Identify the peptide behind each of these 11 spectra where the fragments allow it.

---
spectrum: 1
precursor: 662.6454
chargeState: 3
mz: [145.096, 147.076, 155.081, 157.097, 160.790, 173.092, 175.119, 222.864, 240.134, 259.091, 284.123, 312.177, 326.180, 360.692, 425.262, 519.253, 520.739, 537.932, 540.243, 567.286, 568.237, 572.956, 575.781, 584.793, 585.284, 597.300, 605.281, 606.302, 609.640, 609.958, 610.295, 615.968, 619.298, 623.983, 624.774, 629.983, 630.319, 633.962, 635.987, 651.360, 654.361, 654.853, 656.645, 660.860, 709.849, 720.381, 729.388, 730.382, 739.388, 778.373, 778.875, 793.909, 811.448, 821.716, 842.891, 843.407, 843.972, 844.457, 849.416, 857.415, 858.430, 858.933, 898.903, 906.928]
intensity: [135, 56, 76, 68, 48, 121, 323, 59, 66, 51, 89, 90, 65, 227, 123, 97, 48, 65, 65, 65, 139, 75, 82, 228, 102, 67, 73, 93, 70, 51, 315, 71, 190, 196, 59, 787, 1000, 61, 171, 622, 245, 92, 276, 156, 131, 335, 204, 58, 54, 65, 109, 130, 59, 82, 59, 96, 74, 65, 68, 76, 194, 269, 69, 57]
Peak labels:
175.12,y_1
312.18,y_2
425.26,y_3
651.36,y_5
326.18,y_5^2
709.85,y_11^2
778.37,y_12^2
842.89,y_13^2
605.28,y_14^3
173.09,b_2
568.24,b_5
520.74,b_9^2
584.79,b_10^2
720.38,y_6-H3PO4
360.69,y_6-H3PO4^2
660.86,y_11-H3PO4^2
729.39,y_12-H3PO4^2
793.91,y_13-H3PO4^2
858.43,y_14-H3PO4^2
898.90,y_14-NH3^2
155.08,b_2-H2O
284.12,b_3-H2O
575.78,b_10-H2O^2
619.30,b_11-H3PO4^2
857.42,b_15-H3PO4^2
145.10,a_2
540.24,a_5
629.98,precursor-H3PO4^3
656.65,precursor-H2O^3
259.09,int. EE
630.32,precursor-H3PO4^3+i
778.88,y_12^2+i
843.41,y_13^2+i
858.93,y_14-H3PO4^2+i
Candidate: ATEEHSTRQKS(+79.97)PEIHR [0.98]
Formula: C78H129N28O31P
Theoretical neutral mass: 1984.9116 Da
Explained intensity: 71%

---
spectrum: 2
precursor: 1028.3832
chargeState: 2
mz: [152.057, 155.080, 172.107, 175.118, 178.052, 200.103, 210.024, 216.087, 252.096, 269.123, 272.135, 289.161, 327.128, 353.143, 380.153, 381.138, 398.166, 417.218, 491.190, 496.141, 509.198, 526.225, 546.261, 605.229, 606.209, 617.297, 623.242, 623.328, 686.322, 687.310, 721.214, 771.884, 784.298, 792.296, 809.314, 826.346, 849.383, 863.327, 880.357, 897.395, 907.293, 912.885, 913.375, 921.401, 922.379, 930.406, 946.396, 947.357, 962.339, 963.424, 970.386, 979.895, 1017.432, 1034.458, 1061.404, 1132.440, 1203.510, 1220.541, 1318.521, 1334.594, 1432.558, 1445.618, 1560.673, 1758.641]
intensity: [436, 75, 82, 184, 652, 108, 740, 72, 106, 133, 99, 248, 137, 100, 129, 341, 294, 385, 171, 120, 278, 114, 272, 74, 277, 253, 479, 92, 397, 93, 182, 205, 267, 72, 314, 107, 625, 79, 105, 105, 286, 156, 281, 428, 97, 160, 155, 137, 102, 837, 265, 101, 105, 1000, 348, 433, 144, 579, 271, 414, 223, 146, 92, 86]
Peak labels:
175.12,y_1
289.16,y_2
417.22,y_3
546.26,y_4
617.30,y_5
784.30,y_6
947.36,y_7
1061.40,y_8
1132.44,y_9
1318.52,y_10
1432.56,y_11
200.10,b_2
496.14,b_4
272.14,y_2-NH3
686.32,y_6-H3PO4
849.38,y_7-H3PO4
963.42,y_8-H3PO4
1034.46,y_9-H3PO4
1220.54,y_10-H3PO4
1334.59,y_11-H3PO4
269.12,b_3-H3PO4
398.17,b_4-H3PO4
526.23,b_5-H3PO4
721.21,b_6-NH3
826.35,b_7-H3PO4
907.29,b_7-NH3
172.11,a_2
Candidate: QAS(+79.97)EQNWANYS(+79.97)AEQNR [0.99]
Formula: C78H116N26O36P2
Theoretical neutral mass: 2054.7521 Da
Explained intensity: 53%

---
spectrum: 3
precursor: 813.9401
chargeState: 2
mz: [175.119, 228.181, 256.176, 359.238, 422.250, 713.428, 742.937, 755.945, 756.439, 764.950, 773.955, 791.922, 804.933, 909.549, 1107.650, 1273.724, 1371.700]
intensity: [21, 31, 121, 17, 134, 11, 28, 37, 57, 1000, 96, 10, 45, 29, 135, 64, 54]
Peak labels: -
Candidate: unassigned

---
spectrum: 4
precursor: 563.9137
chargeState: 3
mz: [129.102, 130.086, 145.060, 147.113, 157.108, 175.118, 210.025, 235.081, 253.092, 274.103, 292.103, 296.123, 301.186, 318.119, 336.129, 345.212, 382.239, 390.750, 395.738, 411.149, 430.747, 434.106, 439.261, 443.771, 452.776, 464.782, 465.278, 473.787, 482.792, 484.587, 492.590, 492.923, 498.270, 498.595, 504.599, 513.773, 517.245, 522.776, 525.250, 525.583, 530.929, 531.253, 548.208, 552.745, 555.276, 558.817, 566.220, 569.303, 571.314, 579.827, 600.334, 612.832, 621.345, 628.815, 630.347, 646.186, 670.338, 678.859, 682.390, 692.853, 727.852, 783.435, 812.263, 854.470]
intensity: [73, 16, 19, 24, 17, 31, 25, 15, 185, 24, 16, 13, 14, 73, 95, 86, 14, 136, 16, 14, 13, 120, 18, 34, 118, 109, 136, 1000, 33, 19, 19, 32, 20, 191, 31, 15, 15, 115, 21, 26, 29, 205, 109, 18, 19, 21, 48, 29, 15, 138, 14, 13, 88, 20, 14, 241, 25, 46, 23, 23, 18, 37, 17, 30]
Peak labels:
175.12,y_1
390.75,y_6^2
522.78,y_8^2
628.82,y_10^2
253.09,b_2
434.11,b_3
646.19,b_5
157.11,y_1-H2O
382.24,y_6-NH3^2
473.79,y_8-H3PO4^2
513.77,y_8-H2O^2
579.83,y_10-H3PO4^2
670.34,y_11-H3PO4^2
727.85,y_12-H3PO4^2
235.08,b_2-H2O
336.13,b_3-H3PO4
548.21,b_5-H3PO4
812.26,b_7-H3PO4
531.25,precursor-H3PO4^3
Candidate: HDT(+79.97)PDPS(+79.97)PPRRVR [0.99]
Formula: C64H106N24O26P2
Theoretical neutral mass: 1688.7185 Da
Explained intensity: 59%

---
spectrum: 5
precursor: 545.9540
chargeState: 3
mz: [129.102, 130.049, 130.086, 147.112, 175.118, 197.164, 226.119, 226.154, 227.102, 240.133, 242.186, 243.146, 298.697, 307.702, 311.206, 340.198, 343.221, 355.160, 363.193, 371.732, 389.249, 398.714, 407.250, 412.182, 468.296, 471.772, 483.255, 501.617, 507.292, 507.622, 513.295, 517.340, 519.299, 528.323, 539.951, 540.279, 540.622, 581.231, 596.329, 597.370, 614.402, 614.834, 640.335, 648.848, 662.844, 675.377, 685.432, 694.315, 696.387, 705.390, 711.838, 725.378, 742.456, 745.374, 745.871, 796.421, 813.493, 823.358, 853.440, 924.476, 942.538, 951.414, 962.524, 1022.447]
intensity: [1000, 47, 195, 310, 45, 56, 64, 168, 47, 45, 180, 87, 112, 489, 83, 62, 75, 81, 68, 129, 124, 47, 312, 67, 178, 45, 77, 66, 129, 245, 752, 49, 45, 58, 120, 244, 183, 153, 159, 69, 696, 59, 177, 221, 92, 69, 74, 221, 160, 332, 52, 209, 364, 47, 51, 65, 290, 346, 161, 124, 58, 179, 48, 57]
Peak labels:
147.11,y_1
389.25,y_3
517.34,y_4
614.40,y_5
307.70,y_5^2
685.43,y_6
343.22,y_6^2
742.46,y_7
371.73,y_7^2
813.49,y_8
407.25,y_8^2
942.54,y_9
471.77,y_9^2
242.19,b_2
581.23,b_5
694.32,b_6
823.36,b_7
412.18,b_7^2
951.41,b_9
1022.45,b_10
745.37,b_14^2
129.10,y_1-H2O
130.09,y_1-NH3
597.37,y_5-NH3
648.85,y_13-H3PO4^2
705.39,y_14-H3PO4^2
745.87,y_14-NH3^2
311.21,b_3-H3PO4
483.26,b_5-H3PO4
725.38,b_7-H3PO4
363.19,b_7-H3PO4^2
796.42,b_8-H3PO4
398.71,b_8-H3PO4^2
853.44,b_9-H3PO4
924.48,b_10-H3PO4
696.39,b_14-H3PO4^2
513.30,precursor-H3PO4^3
539.95,precursor-H2O^3
540.28,precursor-NH3^3
226.12,int. GAP
226.15,int. PK
243.15,int. KN
340.20,int. PKN
468.30,int. PKNK
540.62,precursor-NH3^3+i
Candidate: KLS(+79.97)GDLEAGAPKNKK [0.99]
Formula: C67H119N20O25P
Theoretical neutral mass: 1634.8393 Da
Explained intensity: 85%

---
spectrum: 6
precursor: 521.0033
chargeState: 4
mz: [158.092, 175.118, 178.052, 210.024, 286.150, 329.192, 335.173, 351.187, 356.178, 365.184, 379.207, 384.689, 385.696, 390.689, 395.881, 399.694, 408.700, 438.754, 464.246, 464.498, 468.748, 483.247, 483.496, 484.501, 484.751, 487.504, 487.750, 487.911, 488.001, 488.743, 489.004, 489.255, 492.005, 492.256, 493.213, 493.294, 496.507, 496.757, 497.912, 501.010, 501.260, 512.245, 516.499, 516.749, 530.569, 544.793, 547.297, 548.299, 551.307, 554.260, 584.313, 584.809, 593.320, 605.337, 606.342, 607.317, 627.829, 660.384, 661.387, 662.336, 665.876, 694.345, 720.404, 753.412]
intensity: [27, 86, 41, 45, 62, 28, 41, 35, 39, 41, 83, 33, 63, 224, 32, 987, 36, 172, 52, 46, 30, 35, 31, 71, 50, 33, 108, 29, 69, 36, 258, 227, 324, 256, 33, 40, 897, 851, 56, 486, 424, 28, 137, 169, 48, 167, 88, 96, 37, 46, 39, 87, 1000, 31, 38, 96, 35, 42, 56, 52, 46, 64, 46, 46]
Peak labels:
175.12,y_1
379.21,y_3
607.32,y_5
720.40,y_6
438.75,y_7^2
544.79,y_9^2
593.32,y_10^2
395.88,y_10^3
488.74,y_16^4
286.15,b_2
365.18,b_6^2
530.57,b_13^3
158.09,y_1-NH3
487.75,y_8-NH3^2
584.31,y_10-H2O^2
584.81,y_10-NH3^2
627.83,y_11-H3PO4^2
356.18,b_6-H2O^2
399.69,b_7-H3PO4^2
496.51,precursor-H3PO4^4
516.50,precursor-H2O^4
516.75,precursor-NH3^4
694.35,int. PPDRID
496.76,precursor-H3PO4^4+i
Candidate: ERERASS(+79.97)PPDRIDIFGR [0.95]
Formula: C84H138N29O31P
Theoretical neutral mass: 2079.9851 Da
Explained intensity: 59%

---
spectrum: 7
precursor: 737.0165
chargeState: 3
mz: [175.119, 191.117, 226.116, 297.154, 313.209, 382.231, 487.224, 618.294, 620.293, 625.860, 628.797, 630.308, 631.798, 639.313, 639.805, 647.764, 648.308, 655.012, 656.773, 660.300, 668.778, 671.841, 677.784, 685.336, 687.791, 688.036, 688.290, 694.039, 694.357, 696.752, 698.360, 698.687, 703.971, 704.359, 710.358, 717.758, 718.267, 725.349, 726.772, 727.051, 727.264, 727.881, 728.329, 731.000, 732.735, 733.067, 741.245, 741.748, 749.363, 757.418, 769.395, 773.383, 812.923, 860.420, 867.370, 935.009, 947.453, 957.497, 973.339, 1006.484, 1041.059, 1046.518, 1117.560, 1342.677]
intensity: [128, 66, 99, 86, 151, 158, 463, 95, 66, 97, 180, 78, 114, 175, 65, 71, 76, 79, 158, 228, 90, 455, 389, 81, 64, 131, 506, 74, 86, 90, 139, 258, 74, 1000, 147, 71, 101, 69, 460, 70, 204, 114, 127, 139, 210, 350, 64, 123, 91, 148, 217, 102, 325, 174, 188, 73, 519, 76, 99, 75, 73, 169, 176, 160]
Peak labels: -
Candidate: none found

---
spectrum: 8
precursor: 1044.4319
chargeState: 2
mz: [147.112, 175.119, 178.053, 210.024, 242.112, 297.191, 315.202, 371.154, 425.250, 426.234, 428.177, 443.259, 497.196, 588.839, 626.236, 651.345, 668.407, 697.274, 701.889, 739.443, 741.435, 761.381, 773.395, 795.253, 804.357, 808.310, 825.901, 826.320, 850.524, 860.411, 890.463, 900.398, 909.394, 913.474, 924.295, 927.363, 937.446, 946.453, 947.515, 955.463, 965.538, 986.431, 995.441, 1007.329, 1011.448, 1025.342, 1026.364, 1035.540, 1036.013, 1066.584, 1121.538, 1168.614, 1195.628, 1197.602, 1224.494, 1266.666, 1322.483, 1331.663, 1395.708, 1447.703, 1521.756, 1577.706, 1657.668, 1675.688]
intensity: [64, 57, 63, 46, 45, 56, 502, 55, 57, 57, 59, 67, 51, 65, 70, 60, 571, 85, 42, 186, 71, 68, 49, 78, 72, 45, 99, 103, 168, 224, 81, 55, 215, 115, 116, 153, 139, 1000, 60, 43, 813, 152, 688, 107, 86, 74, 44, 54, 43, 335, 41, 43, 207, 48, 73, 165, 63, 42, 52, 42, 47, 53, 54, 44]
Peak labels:
147.11,y_1
315.20,y_3
443.26,y_4
668.41,y_6
739.44,y_7
965.54,y_9
1066.58,y_10
1195.63,y_11
1266.67,y_12
1395.71,y_13
297.19,y_3-H2O
425.25,y_4-H2O
426.23,y_4-NH3
1521.76,y_15-H3PO4
761.38,y_15-H3PO4^2
825.90,y_16-H3PO4^2
909.39,y_17-H3PO4^2
242.11,b_3-H3PO4
371.15,b_4-H3PO4
428.18,b_5-H3PO4
795.25,b_8-H3PO4
924.30,b_9-H3PO4
1025.34,b_10-H3PO4
1322.48,b_13-H3PO4
1675.69,b_16-H3PO4
995.44,precursor-H3PO4^2
651.35,int. PEAPKQ
Candidate: TAS(+79.97)EGS(+79.97)EAETPEAPKQPAK [0.85]; or T(+79.97)ASEGS(+79.97)EAETPEAPKQPAK [0.10]
The site of the modification is ambiguous.
Formula: C80H132N22O39P2
Theoretical neutral mass: 2086.8497 Da
Explained intensity: 56%

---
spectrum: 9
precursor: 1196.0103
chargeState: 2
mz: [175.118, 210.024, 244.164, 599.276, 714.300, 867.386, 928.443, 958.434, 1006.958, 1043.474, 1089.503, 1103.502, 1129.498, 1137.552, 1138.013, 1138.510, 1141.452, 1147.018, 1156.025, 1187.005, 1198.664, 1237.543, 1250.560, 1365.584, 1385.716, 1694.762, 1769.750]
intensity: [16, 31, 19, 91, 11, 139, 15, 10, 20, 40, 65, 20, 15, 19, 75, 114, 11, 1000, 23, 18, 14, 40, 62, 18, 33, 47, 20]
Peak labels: -
Candidate: not identified

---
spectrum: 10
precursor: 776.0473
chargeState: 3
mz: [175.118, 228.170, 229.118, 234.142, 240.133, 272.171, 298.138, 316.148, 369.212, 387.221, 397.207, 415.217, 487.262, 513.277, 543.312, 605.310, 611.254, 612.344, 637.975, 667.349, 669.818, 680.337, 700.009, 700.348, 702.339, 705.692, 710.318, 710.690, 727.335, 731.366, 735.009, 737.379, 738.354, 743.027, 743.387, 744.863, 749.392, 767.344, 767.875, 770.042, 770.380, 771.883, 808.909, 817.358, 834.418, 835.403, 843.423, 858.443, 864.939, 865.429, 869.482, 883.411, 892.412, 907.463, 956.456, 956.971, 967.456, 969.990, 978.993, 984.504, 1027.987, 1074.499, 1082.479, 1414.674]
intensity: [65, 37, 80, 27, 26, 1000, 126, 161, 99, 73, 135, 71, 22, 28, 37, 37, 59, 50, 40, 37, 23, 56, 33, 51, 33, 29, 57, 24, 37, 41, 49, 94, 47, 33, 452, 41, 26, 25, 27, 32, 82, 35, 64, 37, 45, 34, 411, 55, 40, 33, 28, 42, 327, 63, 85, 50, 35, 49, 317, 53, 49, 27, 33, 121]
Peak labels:
175.12,y_1
272.17,y_2
611.25,y_5
710.32,y_6
967.46,y_8
1082.48,y_9
669.82,y_11^2
892.41,y_16^2
956.46,y_17^2
700.01,y_19^3
738.35,y_20^3
229.12,b_2
316.15,b_3
415.22,b_4
543.31,b_5
680.34,b_13^2
744.86,b_14^2
808.91,b_15^2
858.44,b_16^2
1027.99,b_19^2
513.28,y_5-H3PO4
612.34,y_6-H3PO4
869.48,y_8-H3PO4
984.50,y_9-H3PO4
843.42,y_16-H3PO4^2
883.41,y_16-H2O^2
907.46,y_17-H3PO4^2
298.14,b_3-H2O
397.21,b_4-H2O
978.99,b_19-H3PO4^2
387.22,a_4
743.39,precursor-H3PO4^3
770.04,precursor-H2O^3
770.38,precursor-NH3^3
228.17,int. VK
700.35,y_19^3+i
956.97,y_17^2+i
Candidate: IDSVKPSSSSQKDEKVTGT(+79.97)PR [0.95]
Formula: C93H161N28O39P
Theoretical neutral mass: 2325.1213 Da
Explained intensity: 80%

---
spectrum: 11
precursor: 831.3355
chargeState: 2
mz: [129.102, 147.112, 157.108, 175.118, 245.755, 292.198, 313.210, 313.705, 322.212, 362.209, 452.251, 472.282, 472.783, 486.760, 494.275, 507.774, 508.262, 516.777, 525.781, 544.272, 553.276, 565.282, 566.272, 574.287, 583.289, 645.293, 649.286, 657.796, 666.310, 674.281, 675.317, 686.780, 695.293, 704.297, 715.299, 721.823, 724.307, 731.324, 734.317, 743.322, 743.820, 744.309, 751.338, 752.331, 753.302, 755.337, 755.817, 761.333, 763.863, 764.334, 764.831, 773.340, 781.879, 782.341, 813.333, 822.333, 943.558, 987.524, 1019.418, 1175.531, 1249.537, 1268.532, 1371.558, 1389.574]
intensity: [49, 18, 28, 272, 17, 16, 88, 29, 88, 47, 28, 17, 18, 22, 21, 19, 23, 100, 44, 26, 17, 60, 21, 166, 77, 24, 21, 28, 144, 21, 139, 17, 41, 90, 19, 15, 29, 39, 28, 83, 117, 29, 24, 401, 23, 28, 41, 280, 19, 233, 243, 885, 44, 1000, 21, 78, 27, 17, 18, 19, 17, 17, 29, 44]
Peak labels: -
Candidate: not identified

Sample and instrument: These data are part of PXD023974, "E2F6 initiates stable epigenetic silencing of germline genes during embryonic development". The biological material was derived from Mus musculus. What were the spectra measured on? Q Exactive Plus.